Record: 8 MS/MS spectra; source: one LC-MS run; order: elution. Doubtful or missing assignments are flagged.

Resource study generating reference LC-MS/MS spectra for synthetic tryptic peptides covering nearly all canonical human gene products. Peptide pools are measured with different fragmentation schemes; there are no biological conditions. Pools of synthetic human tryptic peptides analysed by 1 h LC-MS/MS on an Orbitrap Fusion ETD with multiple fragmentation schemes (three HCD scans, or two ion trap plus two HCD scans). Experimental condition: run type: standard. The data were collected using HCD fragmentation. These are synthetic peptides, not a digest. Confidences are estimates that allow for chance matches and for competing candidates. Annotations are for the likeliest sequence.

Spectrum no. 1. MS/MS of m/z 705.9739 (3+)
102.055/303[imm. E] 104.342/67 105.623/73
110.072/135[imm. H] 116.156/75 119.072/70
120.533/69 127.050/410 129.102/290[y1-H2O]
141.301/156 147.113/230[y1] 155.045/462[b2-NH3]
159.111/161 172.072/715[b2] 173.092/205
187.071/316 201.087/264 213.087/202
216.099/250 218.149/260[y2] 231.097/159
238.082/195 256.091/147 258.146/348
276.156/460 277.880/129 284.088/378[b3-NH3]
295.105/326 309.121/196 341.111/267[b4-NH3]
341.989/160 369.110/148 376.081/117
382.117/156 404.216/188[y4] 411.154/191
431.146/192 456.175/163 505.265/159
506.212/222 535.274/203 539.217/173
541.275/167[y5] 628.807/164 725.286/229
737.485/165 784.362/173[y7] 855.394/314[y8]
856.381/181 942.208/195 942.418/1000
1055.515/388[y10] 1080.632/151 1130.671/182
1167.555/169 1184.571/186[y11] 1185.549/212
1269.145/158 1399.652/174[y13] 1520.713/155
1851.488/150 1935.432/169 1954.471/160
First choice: GNEGETESQELSAENHGEAK
Assignment confidence: 99%
Mass error: +0.5 ppm
Order not shown by the fragments: G1-N2, E3-E7, S8-Q9, L11-S12, E14-N15, G17-E18

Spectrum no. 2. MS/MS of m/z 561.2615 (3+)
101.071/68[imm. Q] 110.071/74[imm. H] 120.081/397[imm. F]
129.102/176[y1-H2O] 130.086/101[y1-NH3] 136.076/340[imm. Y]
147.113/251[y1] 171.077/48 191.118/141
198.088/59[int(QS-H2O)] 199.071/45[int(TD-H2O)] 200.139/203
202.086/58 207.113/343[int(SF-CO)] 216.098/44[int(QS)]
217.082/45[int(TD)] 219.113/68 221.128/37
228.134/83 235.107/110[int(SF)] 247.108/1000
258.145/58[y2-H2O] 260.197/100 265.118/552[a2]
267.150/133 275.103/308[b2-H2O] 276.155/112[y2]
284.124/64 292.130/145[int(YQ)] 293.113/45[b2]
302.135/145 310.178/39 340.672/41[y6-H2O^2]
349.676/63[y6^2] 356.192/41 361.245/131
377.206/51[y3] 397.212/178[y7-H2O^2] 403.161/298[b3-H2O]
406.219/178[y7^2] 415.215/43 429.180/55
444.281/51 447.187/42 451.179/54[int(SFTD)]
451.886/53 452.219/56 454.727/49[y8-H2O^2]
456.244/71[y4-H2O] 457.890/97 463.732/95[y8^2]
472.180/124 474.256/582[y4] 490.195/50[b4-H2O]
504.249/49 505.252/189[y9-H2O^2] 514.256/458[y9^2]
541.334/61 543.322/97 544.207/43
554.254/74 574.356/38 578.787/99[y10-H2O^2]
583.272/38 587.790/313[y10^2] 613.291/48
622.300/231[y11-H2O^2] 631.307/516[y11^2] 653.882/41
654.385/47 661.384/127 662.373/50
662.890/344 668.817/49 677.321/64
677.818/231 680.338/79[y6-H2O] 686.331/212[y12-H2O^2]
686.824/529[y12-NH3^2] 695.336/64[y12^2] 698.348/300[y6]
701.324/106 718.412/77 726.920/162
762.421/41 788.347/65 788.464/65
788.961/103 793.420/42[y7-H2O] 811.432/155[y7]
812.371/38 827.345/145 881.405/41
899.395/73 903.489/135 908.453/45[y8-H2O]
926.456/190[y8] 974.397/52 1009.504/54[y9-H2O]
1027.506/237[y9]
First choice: EYQSFTDLHSPTEK
Assignment confidence: 99%
Mass error: -0.3 ppm
Order not shown by the fragments: E1-Y2, H9-S10

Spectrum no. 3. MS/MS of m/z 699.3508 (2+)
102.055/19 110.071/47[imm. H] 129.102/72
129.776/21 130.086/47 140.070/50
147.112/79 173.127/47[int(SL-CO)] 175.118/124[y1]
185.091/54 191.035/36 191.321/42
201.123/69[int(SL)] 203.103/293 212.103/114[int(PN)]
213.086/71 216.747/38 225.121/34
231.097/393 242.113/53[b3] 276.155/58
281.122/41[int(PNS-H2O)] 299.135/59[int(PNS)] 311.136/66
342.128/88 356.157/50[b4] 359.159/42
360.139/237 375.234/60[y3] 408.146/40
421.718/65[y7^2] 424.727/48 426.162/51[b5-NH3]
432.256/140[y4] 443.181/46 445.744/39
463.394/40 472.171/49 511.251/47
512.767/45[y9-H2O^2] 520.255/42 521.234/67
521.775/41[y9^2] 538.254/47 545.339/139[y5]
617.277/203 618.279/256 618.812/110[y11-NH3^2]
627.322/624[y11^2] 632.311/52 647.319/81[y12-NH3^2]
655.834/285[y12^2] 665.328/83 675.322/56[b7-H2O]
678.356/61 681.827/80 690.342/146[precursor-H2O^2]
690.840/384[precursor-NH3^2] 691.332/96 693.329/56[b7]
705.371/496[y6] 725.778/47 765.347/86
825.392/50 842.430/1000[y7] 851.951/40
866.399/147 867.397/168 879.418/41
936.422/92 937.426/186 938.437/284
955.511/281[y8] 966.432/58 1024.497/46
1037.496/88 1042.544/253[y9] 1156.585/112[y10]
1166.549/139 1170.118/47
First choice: SGPNSLHC[Carbamidomethyl]LGSLR
Assignment confidence: 99%
Mass error: -0.8 ppm
Order not shown by the fragments: S11-L12

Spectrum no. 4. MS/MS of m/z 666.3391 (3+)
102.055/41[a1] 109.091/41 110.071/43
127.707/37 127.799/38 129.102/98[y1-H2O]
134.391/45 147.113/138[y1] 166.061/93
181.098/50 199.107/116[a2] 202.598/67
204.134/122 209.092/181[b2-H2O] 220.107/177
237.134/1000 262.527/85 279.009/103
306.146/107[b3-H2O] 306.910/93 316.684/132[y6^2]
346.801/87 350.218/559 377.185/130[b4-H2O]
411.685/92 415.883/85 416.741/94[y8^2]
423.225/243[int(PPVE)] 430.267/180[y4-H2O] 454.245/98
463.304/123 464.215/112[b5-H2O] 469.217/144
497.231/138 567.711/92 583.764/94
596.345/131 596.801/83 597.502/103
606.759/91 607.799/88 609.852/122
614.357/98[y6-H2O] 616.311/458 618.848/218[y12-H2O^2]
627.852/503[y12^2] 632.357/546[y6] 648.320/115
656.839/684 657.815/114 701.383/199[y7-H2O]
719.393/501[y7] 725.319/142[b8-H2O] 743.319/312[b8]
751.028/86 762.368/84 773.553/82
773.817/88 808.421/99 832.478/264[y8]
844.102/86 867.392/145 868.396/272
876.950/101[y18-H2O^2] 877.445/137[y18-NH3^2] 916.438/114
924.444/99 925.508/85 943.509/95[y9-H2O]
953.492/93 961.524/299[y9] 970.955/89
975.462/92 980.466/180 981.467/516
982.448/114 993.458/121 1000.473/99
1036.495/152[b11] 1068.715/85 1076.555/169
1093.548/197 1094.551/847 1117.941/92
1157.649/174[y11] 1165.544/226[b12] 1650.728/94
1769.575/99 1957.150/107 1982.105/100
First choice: EPPASSSSPPVEISPSTSLK
Assignment confidence: 90%
Mass error: -2.3 ppm
Order not shown by the fragments: E1-S8, P10-V11, P15-L19

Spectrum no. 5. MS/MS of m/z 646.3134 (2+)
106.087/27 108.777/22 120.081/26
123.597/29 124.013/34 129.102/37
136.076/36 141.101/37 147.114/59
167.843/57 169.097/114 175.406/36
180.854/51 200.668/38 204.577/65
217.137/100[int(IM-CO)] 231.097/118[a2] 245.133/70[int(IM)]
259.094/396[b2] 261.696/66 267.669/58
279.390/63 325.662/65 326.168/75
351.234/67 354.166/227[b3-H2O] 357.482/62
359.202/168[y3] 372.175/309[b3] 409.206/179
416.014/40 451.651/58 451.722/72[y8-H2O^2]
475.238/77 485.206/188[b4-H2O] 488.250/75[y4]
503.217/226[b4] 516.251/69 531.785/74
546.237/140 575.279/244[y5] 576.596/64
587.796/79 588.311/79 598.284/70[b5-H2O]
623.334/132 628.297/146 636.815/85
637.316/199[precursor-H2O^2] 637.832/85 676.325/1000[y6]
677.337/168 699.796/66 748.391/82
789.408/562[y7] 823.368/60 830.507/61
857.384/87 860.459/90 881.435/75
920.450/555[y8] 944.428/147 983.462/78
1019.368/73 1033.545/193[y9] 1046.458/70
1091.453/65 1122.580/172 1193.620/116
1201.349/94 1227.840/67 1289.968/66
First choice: EEIMITSEPSR
Assignment confidence: 99%
Mass error: -0.2 ppm
Order not shown by the fragments: P9-R11

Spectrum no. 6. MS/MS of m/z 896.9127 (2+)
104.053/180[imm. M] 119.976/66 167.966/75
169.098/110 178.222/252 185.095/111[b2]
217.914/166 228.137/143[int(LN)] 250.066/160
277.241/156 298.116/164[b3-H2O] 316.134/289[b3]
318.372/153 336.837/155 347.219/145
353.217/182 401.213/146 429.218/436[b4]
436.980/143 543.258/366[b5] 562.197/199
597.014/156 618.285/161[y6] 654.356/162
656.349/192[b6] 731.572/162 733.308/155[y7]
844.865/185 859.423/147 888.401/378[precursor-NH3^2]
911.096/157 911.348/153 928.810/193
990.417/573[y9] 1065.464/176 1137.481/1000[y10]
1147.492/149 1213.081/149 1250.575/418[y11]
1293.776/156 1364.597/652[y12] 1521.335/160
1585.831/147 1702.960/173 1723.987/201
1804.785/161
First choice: SPMLNLFQEDEAGEGR
Assignment confidence: 99%
Mass error: +0.6 ppm
Order not shown by the fragments: S1-P2, Q8-E9, E11-R16

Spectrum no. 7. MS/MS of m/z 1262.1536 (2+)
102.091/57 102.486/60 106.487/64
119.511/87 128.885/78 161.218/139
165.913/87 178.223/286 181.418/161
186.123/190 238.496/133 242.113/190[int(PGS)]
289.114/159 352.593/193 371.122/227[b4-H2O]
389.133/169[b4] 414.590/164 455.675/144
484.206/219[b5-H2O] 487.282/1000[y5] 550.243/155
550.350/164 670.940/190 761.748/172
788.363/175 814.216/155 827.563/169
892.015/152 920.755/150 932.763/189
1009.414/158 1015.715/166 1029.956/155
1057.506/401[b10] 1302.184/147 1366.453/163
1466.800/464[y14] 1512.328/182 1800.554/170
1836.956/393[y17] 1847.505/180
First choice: DEGSLGKPLC[Carbamidomethyl]PPEILSETLPGSVK
Assignment confidence: 60%

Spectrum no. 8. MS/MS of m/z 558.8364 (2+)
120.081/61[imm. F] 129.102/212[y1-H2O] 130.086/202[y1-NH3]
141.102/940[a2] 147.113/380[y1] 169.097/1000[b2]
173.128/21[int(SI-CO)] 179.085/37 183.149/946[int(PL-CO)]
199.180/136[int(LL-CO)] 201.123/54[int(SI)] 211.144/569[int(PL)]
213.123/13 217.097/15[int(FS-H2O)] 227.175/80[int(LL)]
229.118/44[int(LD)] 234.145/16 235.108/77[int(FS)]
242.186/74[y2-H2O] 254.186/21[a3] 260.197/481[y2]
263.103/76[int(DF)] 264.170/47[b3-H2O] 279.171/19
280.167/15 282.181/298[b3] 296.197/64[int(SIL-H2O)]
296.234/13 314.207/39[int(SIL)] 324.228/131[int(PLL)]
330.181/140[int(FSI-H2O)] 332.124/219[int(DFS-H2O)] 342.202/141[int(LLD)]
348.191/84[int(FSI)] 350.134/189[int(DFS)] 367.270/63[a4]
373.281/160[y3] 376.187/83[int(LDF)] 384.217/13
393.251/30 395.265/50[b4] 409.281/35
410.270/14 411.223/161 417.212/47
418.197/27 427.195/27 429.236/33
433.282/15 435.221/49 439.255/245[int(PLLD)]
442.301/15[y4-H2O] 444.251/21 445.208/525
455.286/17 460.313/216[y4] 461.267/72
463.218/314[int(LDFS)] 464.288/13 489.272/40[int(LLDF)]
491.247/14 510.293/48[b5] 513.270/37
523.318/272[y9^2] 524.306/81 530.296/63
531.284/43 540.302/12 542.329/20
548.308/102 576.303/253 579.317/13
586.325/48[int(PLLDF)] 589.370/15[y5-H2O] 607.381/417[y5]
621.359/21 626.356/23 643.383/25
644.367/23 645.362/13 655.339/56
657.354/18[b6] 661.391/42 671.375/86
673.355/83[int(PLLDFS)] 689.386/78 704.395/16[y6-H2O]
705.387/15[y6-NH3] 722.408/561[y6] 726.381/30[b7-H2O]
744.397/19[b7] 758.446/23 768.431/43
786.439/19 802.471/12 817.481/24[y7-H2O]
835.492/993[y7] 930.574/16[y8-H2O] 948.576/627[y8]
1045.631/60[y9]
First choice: APLLDFSILK
Assignment confidence: 99%
Mass error: -0.7 ppm
Order not shown by the fragments: none